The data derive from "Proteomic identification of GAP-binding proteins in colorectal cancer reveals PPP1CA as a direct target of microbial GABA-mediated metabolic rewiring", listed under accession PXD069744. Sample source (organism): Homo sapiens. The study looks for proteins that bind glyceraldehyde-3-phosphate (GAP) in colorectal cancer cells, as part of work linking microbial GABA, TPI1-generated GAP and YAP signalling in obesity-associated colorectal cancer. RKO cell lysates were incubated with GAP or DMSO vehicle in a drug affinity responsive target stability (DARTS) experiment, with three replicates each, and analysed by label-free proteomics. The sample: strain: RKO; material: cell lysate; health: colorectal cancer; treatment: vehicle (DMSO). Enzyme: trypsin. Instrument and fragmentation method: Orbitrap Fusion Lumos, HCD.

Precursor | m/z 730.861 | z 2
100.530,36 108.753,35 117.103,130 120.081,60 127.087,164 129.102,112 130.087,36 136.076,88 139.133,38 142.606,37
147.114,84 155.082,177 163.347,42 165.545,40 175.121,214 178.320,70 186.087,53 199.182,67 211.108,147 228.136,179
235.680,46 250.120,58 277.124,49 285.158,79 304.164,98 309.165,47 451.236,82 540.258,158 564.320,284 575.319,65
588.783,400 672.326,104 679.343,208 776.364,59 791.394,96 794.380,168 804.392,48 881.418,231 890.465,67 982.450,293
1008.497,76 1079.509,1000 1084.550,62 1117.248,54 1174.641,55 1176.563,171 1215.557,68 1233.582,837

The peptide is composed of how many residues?
The peptide is 13 residues long.

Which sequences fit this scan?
{"VQGPPTSDDIFER": "firm"}

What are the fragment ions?
120.08 → Imm-F
127.09 → GP-CO internal
155.08 → GP internal
175.12 → y1
186.09 → QG internal
211.11 → b2-NH3
228.14 → b2
285.16 → b3
304.16 → y2
451.24 → y3
540.26 → y9(2+)
564.32 → y4
588.78 → y10(2+)
672.33 → y12-H2O(2+)
679.34 → y5
776.36 → y6-H2O
794.38 → y6
881.42 → y7
982.45 → y8
1079.51 → y9
1176.56 → y10
1233.58 → y11